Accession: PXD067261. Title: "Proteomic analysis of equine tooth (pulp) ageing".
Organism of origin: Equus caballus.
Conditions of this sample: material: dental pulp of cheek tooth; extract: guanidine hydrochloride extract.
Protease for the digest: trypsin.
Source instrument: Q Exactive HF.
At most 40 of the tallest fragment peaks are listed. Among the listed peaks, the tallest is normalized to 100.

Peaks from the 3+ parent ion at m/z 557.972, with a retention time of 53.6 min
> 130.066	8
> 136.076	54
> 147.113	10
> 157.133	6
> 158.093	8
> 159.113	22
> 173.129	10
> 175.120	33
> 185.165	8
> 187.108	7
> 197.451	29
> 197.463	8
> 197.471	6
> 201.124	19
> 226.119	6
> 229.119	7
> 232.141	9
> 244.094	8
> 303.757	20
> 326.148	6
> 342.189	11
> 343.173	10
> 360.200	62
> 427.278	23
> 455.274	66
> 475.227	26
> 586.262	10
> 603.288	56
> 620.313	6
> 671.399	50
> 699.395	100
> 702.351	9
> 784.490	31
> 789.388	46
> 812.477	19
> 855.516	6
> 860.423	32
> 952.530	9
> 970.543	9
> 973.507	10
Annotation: 175.12 (y1 +R); 232.14 (y2 +G); 360.20 (y3 +Q); 475.23 (y4 +D); 603.29 (y5 +Q); 702.35 (y6 +V); 789.39 (y7 +S); 860.42 (y8 +A); 973.51 (y9 +L); 342.19 (b3 +RGQ); 455.27 (b4 +L); 699.40 (b6 +PF); 812.48 (b7 +L); 970.54 (b9 +AS); 158.09 (y1-NH3); 343.17 (y3-NH3); 586.26 (y5-NH3); 952.53 (b9-H2O); 427.28 (a4); 671.40 (a6); 159.11 (internal SV-CO); 187.11 (internal SV); 244.09 (internal QD)
Call: RGQLPFLASVQDQGR
Probability correct: 99%
Mods: none
Elemental formula: C72H118N24O22
Cleavages seen: 11 of 14
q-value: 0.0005
Protein: Azurocidin (AZU1, A0A3Q2HZX9)
Organism: Equus caballus